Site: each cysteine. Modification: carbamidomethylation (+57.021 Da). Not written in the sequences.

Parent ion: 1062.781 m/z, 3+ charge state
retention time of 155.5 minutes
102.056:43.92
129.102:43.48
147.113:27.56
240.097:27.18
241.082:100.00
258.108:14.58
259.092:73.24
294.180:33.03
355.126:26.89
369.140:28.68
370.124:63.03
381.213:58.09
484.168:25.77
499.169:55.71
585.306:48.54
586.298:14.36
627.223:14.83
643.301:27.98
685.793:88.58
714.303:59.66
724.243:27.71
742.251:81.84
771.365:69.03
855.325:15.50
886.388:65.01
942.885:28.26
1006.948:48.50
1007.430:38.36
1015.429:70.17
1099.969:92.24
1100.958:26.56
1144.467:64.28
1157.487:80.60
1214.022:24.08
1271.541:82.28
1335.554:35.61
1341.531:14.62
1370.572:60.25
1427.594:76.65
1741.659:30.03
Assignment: QEEEQDLDGEKGPSSEGPEEEDGEGFSFK selected as M+1
Confidence: probable, 90%
Modified residues: none | Elemental formula: C132H193N33O59 | Share of listed intensity explained: 89% | From protein: Matrix-remodeling-associated protein 7 (MXRA7, P84157) | Organism: Homo sapiens | Precursor neutral mass: 3185.321 Da (M+1 peak)
What each peak is: 147.113 [y1], 294.180 [y2], 381.213 [y3], 585.306 [y5], 771.365 [y7], 886.388 [y8], 1015.429 [y9], 1144.467 [y10], 1370.572 [y12], 685.793 [y12^2], 1427.594 [y13], 714.303 [y13^2], 942.885 [y18^2], 1006.948 [y19^2], 1099.969 [y21^2], 1157.487 [y22^2], 1214.022 [y23^2], 1271.541 [y24^2], 1335.554 [y25^2], 258.108 [b2], 129.102 [y1-18], 240.097 [b2-18], 241.082 [b2-17], 369.140 [b3-18], 370.124 [b3-17], 499.169 [b4-17], 627.223 [b5-17], 742.251 [b6-17], 855.325 [b7-17], 1341.531 [b12-17], 259.092 [internal EE], 102.056 [immonium E]

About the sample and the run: Biological source: Homo sapiens. Sample details: fraction: 04. Digestion protease: trypsin. Which fragmentation method? HCD.